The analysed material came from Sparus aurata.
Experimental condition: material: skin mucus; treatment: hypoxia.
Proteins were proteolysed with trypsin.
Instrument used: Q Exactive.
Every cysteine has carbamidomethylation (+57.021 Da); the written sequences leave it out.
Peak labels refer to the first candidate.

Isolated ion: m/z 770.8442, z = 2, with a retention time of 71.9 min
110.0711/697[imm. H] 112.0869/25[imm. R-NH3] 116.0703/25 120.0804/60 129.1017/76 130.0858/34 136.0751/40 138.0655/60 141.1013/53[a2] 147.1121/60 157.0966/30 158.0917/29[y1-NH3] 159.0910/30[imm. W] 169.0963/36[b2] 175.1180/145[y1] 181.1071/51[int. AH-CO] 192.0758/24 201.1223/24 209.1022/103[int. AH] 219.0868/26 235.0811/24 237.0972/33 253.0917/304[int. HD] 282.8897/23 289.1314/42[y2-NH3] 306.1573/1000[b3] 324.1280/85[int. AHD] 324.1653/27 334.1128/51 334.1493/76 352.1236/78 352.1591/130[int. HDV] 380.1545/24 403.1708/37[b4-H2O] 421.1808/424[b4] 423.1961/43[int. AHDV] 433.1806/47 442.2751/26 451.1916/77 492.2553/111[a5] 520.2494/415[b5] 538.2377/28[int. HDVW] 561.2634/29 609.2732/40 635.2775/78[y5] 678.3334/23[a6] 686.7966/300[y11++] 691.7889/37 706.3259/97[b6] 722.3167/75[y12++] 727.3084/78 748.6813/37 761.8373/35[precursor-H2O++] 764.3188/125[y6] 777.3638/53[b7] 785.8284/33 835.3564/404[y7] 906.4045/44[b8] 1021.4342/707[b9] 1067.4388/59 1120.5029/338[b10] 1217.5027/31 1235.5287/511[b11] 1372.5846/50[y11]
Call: PAHDVWAEDVDMR (0.99)
Chemical formula: C66H97N19O22S
Theoretical neutral mass: 1539.6776 Da
Intensity explained: 84%
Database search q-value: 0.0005
Protein: Pyruvate kinase (PKM, A0A671VPU6)
Protein's organism: Sparus aurata
Neutral mass: 1539.674 Da